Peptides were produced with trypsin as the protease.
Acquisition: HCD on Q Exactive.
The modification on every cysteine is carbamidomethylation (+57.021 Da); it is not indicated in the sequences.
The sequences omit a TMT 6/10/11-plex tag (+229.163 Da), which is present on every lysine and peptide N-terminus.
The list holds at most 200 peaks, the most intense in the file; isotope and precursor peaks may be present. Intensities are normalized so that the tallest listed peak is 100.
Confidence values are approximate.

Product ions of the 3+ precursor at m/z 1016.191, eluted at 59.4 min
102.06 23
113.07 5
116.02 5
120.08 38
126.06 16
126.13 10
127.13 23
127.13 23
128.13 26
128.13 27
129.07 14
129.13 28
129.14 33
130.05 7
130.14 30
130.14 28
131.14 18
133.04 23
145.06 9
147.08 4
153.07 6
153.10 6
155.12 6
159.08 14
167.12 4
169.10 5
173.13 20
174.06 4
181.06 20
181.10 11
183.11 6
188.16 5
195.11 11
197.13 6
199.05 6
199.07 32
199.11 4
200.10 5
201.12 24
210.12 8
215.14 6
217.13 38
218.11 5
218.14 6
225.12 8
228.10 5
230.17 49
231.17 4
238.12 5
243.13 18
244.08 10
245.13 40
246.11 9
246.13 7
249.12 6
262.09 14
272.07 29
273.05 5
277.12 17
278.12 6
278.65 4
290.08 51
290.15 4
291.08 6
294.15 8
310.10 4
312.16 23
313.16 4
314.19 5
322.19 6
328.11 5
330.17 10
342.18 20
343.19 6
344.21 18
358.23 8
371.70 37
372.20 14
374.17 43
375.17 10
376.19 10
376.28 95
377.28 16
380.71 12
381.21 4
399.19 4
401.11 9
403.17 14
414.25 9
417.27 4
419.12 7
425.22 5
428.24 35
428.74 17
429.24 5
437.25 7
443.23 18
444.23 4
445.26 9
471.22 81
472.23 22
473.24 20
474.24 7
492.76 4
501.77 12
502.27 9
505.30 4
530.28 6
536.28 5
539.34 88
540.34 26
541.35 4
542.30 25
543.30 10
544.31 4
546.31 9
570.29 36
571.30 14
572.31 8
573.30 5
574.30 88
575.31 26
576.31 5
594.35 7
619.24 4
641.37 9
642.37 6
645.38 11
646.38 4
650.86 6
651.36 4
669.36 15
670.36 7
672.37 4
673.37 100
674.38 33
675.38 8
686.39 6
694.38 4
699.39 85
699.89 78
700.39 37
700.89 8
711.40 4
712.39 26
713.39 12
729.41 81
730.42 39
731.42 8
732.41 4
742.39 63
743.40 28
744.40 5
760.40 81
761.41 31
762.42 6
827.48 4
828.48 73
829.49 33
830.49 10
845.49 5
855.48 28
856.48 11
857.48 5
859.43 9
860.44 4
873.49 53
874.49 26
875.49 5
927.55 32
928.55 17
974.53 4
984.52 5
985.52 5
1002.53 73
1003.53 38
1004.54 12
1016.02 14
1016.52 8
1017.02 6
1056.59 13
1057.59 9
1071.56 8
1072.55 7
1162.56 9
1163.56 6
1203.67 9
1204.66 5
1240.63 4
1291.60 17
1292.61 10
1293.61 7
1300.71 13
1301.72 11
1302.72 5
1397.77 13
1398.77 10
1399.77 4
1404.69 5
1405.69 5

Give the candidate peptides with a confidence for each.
{"NTEVSLECELSGTPPFEVVW(kyn)YK": "90%"}

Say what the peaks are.
imm E (102.06), imm F (120.08), reporter (126.13), reporter (127.13), reporter (127.13), reporter (128.13), reporter (128.13), reporter (129.13), reporter (129.14), reporter (130.14), reporter (130.14), reporter (131.14), imm C(cam) (133.04), int. SG (145.06), int. GT (159.08), int. PP-CO (167.12), int. SL-CO (173.13), int. TP-H2O (181.10), int. SL-H2O (183.11), int. PP (195.11), int. TP (199.11), int. SL (201.12), int. LE-CO (215.14), int. PF-CO (217.13), int. PF-CO+i (218.14), int. LE-H2O (225.12), int. SGT-H2O (228.10), intact tag (230.17), intact tag+i (231.17), int. LE (243.13), int. PF (245.13), int. SGT (246.11), int. PF+i (246.13), int. FE-CO (249.12), int. EC-CO (262.09), int. EC-H2O (272.07), int. FE (277.12), int. FE+i (278.12), int. EC (290.08), int. VW(kyn) (290.15), int. EC+i (291.08), int. TEV-H2O (312.16), int. TEV-H2O+i (313.16), int. TEV (330.17), int. PPF (342.18), int. PPF+i (343.19), b(1) (344.21), int. PFE (374.17), int. PFE+i (375.17), int. FEV (376.19), y(1) (376.28), y(1)+i (377.28), int. ECE-H2O (401.11), int. LEC (403.17), a(2) (417.27), int. ECE (419.12), int. TPPF (443.23), int. TPPF+i (444.23), b(2) (445.26), int. PPFE (471.22), int. PPFE+i (472.23), int. PFEV (473.24), int. PFEV+i (474.24), y(2) (539.34), y(2)+i (540.34), y(2)+2i (541.35), a(3) (546.31), int. PPFEV (570.29), int. PPFEV+i (571.30), int. PFEVV (572.31), b(3) (574.30), b(3)+i (575.31), b(3)+2i (576.31), a(4) (645.38), a(4)+i (646.38), y(8)^2 (650.86), y(8)^2+i (651.36), int. PPFEVV (669.36), int. PPFEVV+i (670.36), b(4) (673.37), b(4)+i (674.38), b(4)+2i (675.38), y(9)^2 (699.39), y(9)^2+i (699.89), y(9)^2+2i (700.39), y(9)^2+3i (700.89), y(3)-H2O (711.40), y(3)-NH3 (712.39), y(3)-NH3+i (713.39), y(3) (729.41), y(3)+i (730.42), y(3)+2i (731.42), a(5) (732.41), b(5)-H2O (742.39), b(5)-H2O+i (743.40), b(5)-H2O+2i (744.40), b(5) (760.40), b(5)+i (761.41), b(5)+2i (762.42), y(4) (828.48), y(4)+i (829.49), y(4)+2i (830.49), a(6) (845.49), b(6)-H2O (855.48), b(6)-H2O+i (856.48), b(6)-H2O+2i (857.48), b(6) (873.49), b(6)+i (874.49), b(6)+2i (875.49), y(5) (927.55), y(5)+i (928.55), a(7) (974.53), b(7)-H2O (984.52), b(7)-H2O+i (985.52), b(7) (1002.53), b(7)+i (1003.53), b(7)+2i (1004.54), y(6) (1056.59), y(6)+i (1057.59), b(8) (1162.56), b(8)+i (1163.56), y(7) (1203.67), y(7)+i (1204.66), b(9) (1291.60), b(9)+i (1292.61), b(9)+2i (1293.61), y(8) (1300.71), y(8)+i (1301.72), y(8)+2i (1302.72), y(9) (1397.77), y(9)+i (1398.77), y(9)+2i (1399.77), b(10) (1404.69), b(10)+i (1405.69)

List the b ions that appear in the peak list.
b1, b2, b3, b4, b5, b6, b7, b8, b9 and b10.

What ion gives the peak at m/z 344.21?
At m/z 344.21: b(1), corresponding to the first residue (N), charge 1+.

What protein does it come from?
Titin (Ttn, A2ASS6), residues 6419 to 6440.

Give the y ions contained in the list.
y1, y2, y3, y4, y5, y6, y7, y8 and y9.